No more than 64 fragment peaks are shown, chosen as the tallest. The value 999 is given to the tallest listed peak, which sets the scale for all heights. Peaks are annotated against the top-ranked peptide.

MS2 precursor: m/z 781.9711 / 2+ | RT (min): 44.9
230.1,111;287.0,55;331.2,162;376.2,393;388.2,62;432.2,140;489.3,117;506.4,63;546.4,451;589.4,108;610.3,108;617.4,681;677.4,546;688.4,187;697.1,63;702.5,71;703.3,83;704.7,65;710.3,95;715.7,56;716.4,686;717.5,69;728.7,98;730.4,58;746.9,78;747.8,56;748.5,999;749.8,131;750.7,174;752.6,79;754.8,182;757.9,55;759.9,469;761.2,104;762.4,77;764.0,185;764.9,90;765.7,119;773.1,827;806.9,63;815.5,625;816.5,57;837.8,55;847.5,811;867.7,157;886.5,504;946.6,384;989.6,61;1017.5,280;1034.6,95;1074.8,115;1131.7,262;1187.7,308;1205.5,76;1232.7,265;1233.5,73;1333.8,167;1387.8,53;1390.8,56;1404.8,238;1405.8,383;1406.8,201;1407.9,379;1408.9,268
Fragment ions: 748.5 is y4, 773.1 is p-18^2, 847.5 is y5, 716.4 is b5, 617.4 is b4, 815.5 is b6, 677.4 is y3, 886.5 is b7, 546.4 is y2, 376.2 is y1, 946.6 is y6, 1187.7 is b9, 1017.5 is b8, 1232.7 is y9, 1131.7 is y8, 331.2 is b1, 432.2 is b2, 489.3 is b3, 1074.8 is y7, 589.4 is a4, 1233.5 is y9 iso1, 717.5 is b5 iso1, 989.6 is a8, 730.4 is y4-18, 816.5 is b6 iso1
Peptide call: [TMT6plex]-TTGQVVAMK[Acetyl]K[TMT6plex] - very strong, 99%
Formula: C63[13C]8H125N15[15N]2O19S; Theoretical neutral mass: 1561.9267 Da; Mass error: +0.6 ppm; Matched intensity: 64%; Cleavages seen: 9 of 9; Organism: Homo sapiens; Measured neutral mass: 1561.928 Da

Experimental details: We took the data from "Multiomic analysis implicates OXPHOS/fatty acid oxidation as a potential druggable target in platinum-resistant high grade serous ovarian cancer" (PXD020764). The biological source of the sample is Homo sapiens. Sample conditions: material: cells; health: high grade serous ovarian cancer; extract: acetyl-lysine peptide enrichment (acetylome); multiplexed conditions: cell line pairs (platinum-sensitive and resistant), carboplatin 8 h, 24 h or vehicle, plus bridge channel. Digest: trypsin. Instrument = Orbitrap Fusion; fragmentation = CID. Low-resolution MS/MS; allow 0.5 m/z on fragment masses.